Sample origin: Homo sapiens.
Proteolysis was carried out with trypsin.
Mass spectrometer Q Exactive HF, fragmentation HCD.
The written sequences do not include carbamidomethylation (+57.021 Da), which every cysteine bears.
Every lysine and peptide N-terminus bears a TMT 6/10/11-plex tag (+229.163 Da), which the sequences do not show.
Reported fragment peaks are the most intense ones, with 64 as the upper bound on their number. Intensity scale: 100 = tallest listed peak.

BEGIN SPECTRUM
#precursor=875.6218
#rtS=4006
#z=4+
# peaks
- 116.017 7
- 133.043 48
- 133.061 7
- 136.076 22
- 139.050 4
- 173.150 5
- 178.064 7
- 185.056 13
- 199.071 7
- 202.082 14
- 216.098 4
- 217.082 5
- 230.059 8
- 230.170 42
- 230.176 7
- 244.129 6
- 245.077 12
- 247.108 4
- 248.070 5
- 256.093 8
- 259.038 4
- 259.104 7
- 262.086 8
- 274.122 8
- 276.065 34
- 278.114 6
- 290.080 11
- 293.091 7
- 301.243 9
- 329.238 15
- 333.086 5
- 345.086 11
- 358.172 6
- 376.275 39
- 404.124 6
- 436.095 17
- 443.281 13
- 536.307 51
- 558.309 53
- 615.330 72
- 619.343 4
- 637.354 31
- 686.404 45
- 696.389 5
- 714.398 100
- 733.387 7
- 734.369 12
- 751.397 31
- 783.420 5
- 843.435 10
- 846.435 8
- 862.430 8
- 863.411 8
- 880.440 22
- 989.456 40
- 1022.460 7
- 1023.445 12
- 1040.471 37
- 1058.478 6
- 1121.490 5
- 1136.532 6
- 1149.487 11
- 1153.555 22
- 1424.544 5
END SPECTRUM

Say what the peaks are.
- y1+, 376.275
- y2+, 536.307
- y3+, 637.354
- y4+, 751.397
- y5+, 880.440
- y6+, 1040.471
- y7+, 1153.555
- b1+, 329.238
- b2+, 443.281
- b3+, 558.309
- b4+, 615.330
- b5+, 714.398
- b7+, 989.456
- b8+, 1149.487
- b10+, 1424.544
- y3-H2O+, 619.343
- y4-H2O+, 733.387
- y4-NH3+, 734.369
- y5-H2O+, 862.430
- y5-NH3+, 863.411
- y6-H2O+, 1022.460
- y6-NH3+, 1023.445
- y7-NH3+, 1136.532
- b5-H2O+, 696.389
- a1+, 301.243
- a5+, 686.404
- a8+, 1121.490
- int TD-H2O, 199.071
- int NS, 202.082
- int NT, 216.098
- int TD, 217.082
- int SGV, 244.129
- int DE, 245.077
- int CD-CO, 248.070
- int NSG, 259.104
- int TC, 262.086
- int IC, 274.122
- int CD, 276.065
- int YN, 278.114
- int CE, 290.080
- int CDG, 333.086
- int NSGV, 358.172
- int CEN, 404.124
- int CDC, 436.095
- C(cam) immonium, 133.043
- Y immonium, 136.076
- tag ion, 230.170

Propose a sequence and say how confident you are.
VNDGVCDCCDGTDEYNSGVICENTCK, confident, 99%